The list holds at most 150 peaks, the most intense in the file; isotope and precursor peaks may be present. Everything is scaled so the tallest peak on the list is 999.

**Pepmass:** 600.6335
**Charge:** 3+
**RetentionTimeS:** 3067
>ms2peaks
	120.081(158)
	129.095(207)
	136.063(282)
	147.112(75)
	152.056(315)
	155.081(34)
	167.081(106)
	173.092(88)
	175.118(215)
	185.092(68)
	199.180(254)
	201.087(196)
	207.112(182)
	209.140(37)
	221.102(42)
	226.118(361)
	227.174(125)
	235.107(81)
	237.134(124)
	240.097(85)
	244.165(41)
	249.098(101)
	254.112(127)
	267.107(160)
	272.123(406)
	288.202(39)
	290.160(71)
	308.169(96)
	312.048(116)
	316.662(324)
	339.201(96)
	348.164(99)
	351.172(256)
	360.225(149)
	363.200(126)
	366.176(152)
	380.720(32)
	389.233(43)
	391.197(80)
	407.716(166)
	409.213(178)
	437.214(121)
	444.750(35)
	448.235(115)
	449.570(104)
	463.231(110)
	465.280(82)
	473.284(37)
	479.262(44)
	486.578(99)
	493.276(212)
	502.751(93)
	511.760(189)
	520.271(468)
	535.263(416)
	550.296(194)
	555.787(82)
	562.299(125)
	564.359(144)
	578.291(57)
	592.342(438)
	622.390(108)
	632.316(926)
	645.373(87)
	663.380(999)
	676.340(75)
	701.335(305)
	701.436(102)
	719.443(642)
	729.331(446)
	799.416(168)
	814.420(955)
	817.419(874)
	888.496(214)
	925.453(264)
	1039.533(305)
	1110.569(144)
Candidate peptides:
- LLEHVAPQLS[Phospho]PSC[Carbamidomethyl]LR (prob. 99%)
Calculated monoisotopic mass: 1798.8801 Da; Intensity explained: 56%; Backbone bonds with an ion: 11 of 14; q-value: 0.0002; Source protein: Signal-induced proliferation-associated protein 1 (SIPA1, Q96FS4); Organism: Homo sapiens; Neutral mass: 1798.879 Da; Order not fixed by the main ion series: E3-H4, L9-S10
Fragment assignments: 175.12 -> y1, 288.20 -> y2, 448.24 -> y3, 535.26 -> y4, 632.32 -> y5, 316.66 -> y5++, 227.17 -> b2, 493.28 -> b4, 592.34 -> b5, 663.38 -> b6, 380.72 -> b7++, 888.50 -> b8, 444.75 -> b8++, 701.34 -> y6-H3PO4, 351.17 -> y6-H3PO4++, 814.42 -> y7-H3PO4, 407.72 -> y7-H3PO4++, 1039.53 -> y9-H3PO4, 520.27 -> y9-H3PO4++, 1110.57 -> y10-H3PO4, 555.79 -> y10-H3PO4++, 645.37 -> b6-H2O, 199.18 -> a2, 465.28 -> a4, 167.08 -> internal-PS-H2O, 185.09 -> internal-PS, 209.14 -> internal-HV-CO, 226.12 -> internal-PQ, 237.13 -> internal-HV, 249.10 -> internal-EH-H2O, 267.11 -> internal-EH, 308.17 -> internal-HVA, 339.20 -> internal-PQL, 348.16 -> internal-EHV-H2O, 366.18 -> internal-EHV, 437.21 -> internal-EHVA, 479.26 -> internal-LEHV

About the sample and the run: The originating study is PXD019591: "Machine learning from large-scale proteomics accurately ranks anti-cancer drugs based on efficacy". The sample material stems from Homo sapiens. The sample: material: cancer cell line. The digesting enzyme was trypsin. The mass spectrometer used for acquisition was Q Exactive Plus.